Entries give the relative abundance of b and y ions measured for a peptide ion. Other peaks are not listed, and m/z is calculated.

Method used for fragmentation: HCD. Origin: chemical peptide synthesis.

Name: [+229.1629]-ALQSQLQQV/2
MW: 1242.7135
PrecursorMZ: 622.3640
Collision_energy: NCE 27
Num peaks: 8
246.1448 48 y2
374.2034 11 y3
414.2914 12 b2
542.3500 37 b3
629.3820 17 b4
757.4406 100 b5
870.5247 90 b6
998.5832 85 b7

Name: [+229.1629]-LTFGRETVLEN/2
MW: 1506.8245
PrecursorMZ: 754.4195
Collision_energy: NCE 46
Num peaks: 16
133.0608 35 y1
343.2543 86 b1
402.7501 23 b5^2+
444.3019 100 b2
467.2714 9 b6^2+
517.7952 39 b7^2+
567.3295 9 b8^2+
591.3704 70 b3
623.8715 8 b9^2+
648.3918 64 b4
688.3928 8 b10^2+
860.4472 11 y7
933.5355 9 b6
1034.5833 7 b7
1133.6516 7 b8
1165.5848 10 y10

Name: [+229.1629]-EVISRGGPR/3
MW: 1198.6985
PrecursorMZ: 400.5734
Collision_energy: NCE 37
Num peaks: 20
136.5895 1 y2^2+
175.1190 41 y1
271.6615 3 y5^2+
272.1717 5 y2
315.1775 6 y6^2+
329.1932 8 y3
359.2128 75 b1
371.7196 6 y7^2+
386.2146 49 y4
407.7528 7 b5^2+
421.2538 32 y8^2+
436.2636 5 b6^2+
458.2812 100 b2
464.7743 44 b7^2+
513.3007 10 b8^2+
571.3653 23 b3
629.3478 3 y6
658.3973 6 b4
742.4318 4 y7
841.5002 2 y8

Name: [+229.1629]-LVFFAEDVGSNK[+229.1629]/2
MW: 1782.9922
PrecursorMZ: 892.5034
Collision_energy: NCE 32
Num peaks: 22
343.2543 99 b1
376.2757 26 y1
442.3227 100 b2
490.3187 17 y2
577.3507 16 y3
589.3911 58 b3
634.3721 51 y4
733.4406 63 y5
736.4595 35 b4
807.4966 21 b5
848.4675 26 y6
936.5392 16 b6
977.5101 20 y7
1048.5472 30 y8
1051.5662 39 b7
1150.6345 12 b8
1195.6156 23 y9
1207.6560 5 b9
1294.6881 3 b10
1342.6841 31 y10
1408.7310 3 b11
1441.7524 18 y11

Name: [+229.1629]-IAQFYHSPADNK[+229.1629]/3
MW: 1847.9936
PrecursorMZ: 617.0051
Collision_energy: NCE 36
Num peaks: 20
343.2543 19 b1
376.2757 17 y1
387.2214 19 y5^2+
414.2914 15 b2
430.7374 6 y6^2+
490.3187 54 y2
495.2740 26 b6^2+
499.2668 4 y7^2+
538.7900 26 b7^2+
542.3500 59 b3
587.3163 6 b8^2+
605.3456 35 y3
676.3827 24 y4
689.4184 89 b4
773.4355 100 y5
852.4817 85 b5
860.4675 31 y6
989.5406 6 b6
997.5264 4 y7
1076.5726 9 b7

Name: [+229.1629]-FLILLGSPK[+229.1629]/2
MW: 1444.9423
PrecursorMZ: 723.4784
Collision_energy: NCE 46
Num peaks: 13
376.2757 17 y1
377.2386 100 b1
473.3285 57 y2
490.3227 82 b2
560.3605 7 y3
603.4067 41 b3
617.3820 14 y4
716.4908 16 b4
730.4661 7 y5
829.5749 3 b5
843.5501 4 y6
886.5963 3 b6
956.6342 1 y7

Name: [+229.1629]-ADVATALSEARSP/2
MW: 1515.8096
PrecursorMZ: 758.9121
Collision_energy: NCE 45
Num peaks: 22
116.0706 15 y1
203.1026 17 y2
301.2073 19 b1
359.2037 6 y3
416.2343 100 b2
430.2408 28 y4
515.3027 27 b3
559.2834 2 y5
586.3398 28 b4
646.3155 2 y6
657.8644 1 b11^2+
687.3875 27 b5
758.4246 23 b6
830.4366 2 y8
871.5087 7 b7
931.4843 2 y9
958.5406 4 b8
1002.5214 3 y10
1087.5833 1 b9
1101.5898 7 y11
1158.6204 1 b10
1216.6168 2 y12

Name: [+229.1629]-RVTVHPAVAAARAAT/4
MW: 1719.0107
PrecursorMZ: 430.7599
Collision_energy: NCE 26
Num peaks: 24
120.0655 3 y1
274.8431 5 b5^3+
280.6612 1 y6^2+
307.1940 8 b6^3+
316.1797 3 y7^2+
330.8730 59 b7^3+
343.2315 2 b4^2+
363.8959 19 b8^3+
365.7140 2 y8^2+
387.5749 9 b9^3+
411.2539 5 b10^3+
411.7610 100 b5^2+
418.2408 2 y4
449.7589 7 y10^2+
460.2874 3 b6^2+
489.2780 8 y5
495.8059 26 b7^2+
534.3248 3 b14^3+
545.3401 7 b8^2+
560.3151 14 y6
580.8587 2 b9^2+
631.3522 20 y7
730.4206 12 y8
801.4577 2 y9

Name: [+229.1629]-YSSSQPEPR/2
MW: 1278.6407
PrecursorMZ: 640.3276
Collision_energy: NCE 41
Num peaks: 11
175.1190 35 y1
272.1717 100 y2
393.2336 12 b1
480.2656 11 b2
498.2671 8 y4
567.2976 14 b3
626.3256 11 y5
654.3297 21 b4
782.3882 37 b5
887.4218 18 y8
1008.4836 11 b7

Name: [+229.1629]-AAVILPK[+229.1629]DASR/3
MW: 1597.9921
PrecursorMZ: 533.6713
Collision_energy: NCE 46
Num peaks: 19
175.1190 36 y1
262.1510 6 y2
301.2073 25 b1
333.1881 61 y3
372.2444 59 b2
448.2150 6 y4
451.7665 6 y6^2+
471.3128 100 b3
508.3085 7 y7^2+
584.3969 54 b4
614.3848 4 y9^2+
633.9129 9 b8^2+
697.4810 21 b5
805.4730 4 y5
902.5257 36 y6
1015.6097 13 y7
1128.6938 14 y8
1227.7622 5 y9
1298.7993 5 y10

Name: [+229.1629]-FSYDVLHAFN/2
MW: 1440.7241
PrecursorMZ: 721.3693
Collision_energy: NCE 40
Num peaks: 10
133.0608 8 y1
280.1292 4 y2
377.2386 12 b1
464.2707 10 b2
488.2252 3 y4
546.2898 5 b7^2+
627.3340 6 b3
742.3609 100 b4
841.4293 56 b5
954.5134 37 b6

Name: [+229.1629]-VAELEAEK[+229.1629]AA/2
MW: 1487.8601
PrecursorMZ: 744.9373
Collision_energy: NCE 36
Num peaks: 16
329.2386 98 b1
400.2757 30 b2
518.3500 58 y3
529.3184 100 b3
642.4024 46 b4
647.3926 31 y4
664.8950 55 b8^2+
700.4135 51 b9^2+
718.4297 59 y5
771.4450 73 b5
842.4821 47 b6
847.4723 54 y6
960.5563 54 y7
971.5247 72 b7
1089.5989 28 y8
1160.6360 88 y9

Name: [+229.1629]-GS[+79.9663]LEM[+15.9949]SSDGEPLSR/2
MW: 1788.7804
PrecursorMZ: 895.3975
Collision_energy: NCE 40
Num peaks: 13
175.1190 44 y1
262.1510 11 y2
287.1917 29 b1
375.2350 4 y3
454.1900 7 b2
472.2878 100 y4
567.2741 3 b3
601.3304 3 y5
658.3519 89 y6
696.3167 5 b4
773.3788 6 y7
860.4108 11 y8
947.4429 9 y9